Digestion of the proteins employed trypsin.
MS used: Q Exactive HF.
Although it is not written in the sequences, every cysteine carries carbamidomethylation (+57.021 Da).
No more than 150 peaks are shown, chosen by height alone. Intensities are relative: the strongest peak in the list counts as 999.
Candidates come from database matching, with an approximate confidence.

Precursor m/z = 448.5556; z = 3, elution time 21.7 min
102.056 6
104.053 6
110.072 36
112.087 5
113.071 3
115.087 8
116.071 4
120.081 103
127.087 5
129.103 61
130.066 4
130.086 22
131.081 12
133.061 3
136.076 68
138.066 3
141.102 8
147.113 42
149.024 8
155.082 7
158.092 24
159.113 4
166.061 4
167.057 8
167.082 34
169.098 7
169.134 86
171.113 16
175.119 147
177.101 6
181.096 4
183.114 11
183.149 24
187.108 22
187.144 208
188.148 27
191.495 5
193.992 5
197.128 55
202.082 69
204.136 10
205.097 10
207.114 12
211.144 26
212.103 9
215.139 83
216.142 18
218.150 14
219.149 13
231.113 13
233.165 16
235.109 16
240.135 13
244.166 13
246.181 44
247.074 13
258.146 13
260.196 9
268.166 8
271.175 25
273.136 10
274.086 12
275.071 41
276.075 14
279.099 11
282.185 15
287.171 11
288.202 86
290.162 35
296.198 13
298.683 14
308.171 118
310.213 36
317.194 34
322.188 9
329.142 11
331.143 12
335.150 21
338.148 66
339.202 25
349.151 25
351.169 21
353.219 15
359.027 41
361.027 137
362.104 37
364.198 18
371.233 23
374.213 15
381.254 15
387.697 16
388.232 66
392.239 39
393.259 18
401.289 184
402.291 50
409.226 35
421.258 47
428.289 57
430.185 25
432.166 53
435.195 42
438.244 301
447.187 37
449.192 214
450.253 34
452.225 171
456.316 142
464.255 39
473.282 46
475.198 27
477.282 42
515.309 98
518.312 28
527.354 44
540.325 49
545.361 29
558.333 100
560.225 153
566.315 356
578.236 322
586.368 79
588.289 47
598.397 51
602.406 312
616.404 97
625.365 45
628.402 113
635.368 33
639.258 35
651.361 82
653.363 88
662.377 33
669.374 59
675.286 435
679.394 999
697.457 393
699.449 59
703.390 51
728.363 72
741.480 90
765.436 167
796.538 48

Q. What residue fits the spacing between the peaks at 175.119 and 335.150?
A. Delta = 160.031; match: cysteine (C) with carbamidomethylation (residue mass 160.031).

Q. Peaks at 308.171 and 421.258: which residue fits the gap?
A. Here the gap is 113.087, a match for leucine or isoleucine (L/I) with its residue mass of 113.084.

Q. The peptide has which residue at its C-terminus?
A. Arginine (R)

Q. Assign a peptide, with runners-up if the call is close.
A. GLHLFTPENCR
ID confidence: 99%
Lower-ranked matches: none

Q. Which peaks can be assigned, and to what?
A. immonium E at 102.056, immonium H at 110.072, immonium R-NH3 at 112.087, immonium F at 120.081, y1-NH3 at 158.092, b2 at 171.113, y1 at 175.119, b3-H2O at 290.162, b3 at 308.171, y5-H2O++ at 329.142, y2 at 335.150, y5++ at 338.148, a4 at 393.259, b4 at 421.258, y3-NH3 at 432.166, y4-H2O at 560.225, y4 at 578.236, b6-H2O at 651.361, b6 at 669.374, y5 at 675.286

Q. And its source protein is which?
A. Galactokinase (PPAR00522_LOCUS5636, A0A7S0UU43, Polytomella parva), residues 291 to 301.